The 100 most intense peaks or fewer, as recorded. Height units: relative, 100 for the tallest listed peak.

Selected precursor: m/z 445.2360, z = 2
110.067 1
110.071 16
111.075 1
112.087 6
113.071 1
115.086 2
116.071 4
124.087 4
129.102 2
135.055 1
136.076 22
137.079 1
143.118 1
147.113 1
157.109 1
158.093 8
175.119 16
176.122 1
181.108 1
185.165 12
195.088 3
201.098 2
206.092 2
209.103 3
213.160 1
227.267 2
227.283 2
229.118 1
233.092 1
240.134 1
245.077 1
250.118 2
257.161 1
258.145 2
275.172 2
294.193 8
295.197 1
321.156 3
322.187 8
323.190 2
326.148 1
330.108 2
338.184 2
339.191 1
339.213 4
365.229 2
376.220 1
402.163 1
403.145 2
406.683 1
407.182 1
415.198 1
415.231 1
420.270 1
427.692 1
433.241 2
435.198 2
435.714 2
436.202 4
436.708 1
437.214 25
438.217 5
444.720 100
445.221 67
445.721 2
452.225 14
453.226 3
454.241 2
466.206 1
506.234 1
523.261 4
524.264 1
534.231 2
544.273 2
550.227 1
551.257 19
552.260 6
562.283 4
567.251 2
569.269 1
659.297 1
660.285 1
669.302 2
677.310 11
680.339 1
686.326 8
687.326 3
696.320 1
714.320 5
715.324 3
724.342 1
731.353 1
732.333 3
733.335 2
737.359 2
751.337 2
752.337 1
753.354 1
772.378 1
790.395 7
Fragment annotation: a2 at 185.165, y6 at 677.310, y7 at 790.395, y5 at 562.283, y2-NH3 at 258.145, y4 at 433.241, y5-H2O at 544.273, y2 at 275.172, y1-H2O at 129.102, y6-H2O at 659.297, b2 at 213.160, y1 at 147.113, y3 at 376.220, y6-NH3 at 660.285, y2-H2O at 257.161, y7-H2O at 772.378, y4-H2O at 415.231
Rank 1: VLDEGTQK (prob. 99%)
PTMs: none
Error: +2.5 ppm
Share of listed intensity explained: 10%
Cleavages seen: 7 of 7
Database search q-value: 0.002

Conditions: The peptides come from proteins digested with trypsin. The fragments were produced by HCD.